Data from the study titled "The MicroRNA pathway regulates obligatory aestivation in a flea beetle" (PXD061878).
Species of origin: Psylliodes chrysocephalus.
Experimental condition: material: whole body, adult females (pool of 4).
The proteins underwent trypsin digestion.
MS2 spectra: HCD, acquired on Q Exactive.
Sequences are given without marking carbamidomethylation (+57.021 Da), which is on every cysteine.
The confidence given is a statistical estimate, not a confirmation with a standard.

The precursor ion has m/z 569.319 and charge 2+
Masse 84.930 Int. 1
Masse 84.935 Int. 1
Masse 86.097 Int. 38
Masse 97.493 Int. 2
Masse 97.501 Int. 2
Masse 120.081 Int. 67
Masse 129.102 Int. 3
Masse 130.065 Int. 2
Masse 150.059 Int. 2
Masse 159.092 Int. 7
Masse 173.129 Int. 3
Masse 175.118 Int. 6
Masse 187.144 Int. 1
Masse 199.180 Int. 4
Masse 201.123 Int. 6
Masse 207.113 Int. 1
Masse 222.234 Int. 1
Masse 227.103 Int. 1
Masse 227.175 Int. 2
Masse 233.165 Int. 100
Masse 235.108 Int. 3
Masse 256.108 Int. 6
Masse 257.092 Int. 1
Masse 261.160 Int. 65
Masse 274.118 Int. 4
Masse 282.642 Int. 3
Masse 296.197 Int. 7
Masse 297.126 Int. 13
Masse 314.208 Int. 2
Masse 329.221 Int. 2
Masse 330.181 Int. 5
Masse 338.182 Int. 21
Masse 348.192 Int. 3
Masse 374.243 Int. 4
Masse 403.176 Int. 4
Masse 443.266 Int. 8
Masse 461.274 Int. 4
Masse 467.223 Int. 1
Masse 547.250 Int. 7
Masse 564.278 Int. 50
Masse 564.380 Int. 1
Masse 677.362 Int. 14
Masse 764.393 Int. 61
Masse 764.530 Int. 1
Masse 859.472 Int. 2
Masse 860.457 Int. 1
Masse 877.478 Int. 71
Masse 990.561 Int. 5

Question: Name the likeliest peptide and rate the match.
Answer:
1. FLLSLPEYR - secure

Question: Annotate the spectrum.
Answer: y1 at 175.118 | y2 at 338.182 | y3 at 467.223 | y4 at 564.278 | y4++ at 282.642 | y5 at 677.362 | y6 at 764.393 | y7 at 877.478 | y8 at 990.561 | b2 at 261.160 | b3 at 374.243 | b4 at 461.274 | y4-NH3 at 547.250 | y5-H2O++ at 330.181 | y7-H2O at 859.472 | y7-NH3 at 860.457 | b4-H2O at 443.266 | a2 at 233.165 | int LS-CO at 173.129 | int LL-CO at 199.180 | int LS at 201.123 | int PE at 227.103 | int LL at 227.175 | int LLS-H2O at 296.197 | int LLS at 314.208 | Imm-L/I at 86.097 | Imm-F at 120.081

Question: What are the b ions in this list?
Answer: b2, b3 and b4.

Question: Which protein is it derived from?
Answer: 26S proteasome non-ATPase regulatory subunit 6 (PSYICH_LOCUS15534, A0A9P0GLI5), residues 24 to 32.

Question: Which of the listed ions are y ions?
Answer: y1, y2, y3, y4, y5, y6, y7 and y8.

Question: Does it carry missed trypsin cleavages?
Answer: None were missed.